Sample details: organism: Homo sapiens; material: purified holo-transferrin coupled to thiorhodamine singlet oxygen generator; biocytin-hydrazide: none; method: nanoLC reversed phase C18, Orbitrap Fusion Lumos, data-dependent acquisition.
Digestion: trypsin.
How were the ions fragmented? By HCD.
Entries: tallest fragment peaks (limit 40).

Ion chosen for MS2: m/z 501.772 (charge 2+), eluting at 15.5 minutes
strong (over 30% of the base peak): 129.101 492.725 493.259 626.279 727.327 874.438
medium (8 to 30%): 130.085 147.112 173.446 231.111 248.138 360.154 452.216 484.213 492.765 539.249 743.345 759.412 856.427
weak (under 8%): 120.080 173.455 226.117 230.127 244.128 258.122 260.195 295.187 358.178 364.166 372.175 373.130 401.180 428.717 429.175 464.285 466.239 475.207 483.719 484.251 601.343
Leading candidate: KDSAHGFLK, 0.99
PTMs: none | Elemental formula: C45H71N13O13 | Monoisotopic mass: 1001.5294 Da | Bond coverage: 6 of 8 | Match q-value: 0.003 | From protein: Serotransferrin (TF, P02787) | Protein's organism: Homo sapiens | Precursor neutral mass: 1001.529 Da
Peak assignments:
immonium F	120.080
y1-H2O	129.101
y1-NH3	130.085
y1	147.112
b2-H2O	226.117
b2	244.128
y2	260.195
b7^2+	372.175
b8^2+	428.717
y4	464.285
parent-H2O^2+	492.765
parent-NH3^2+	493.259
b5	539.249
y5	601.343
b7	743.345
y7	759.412
b8	856.427
y8	874.438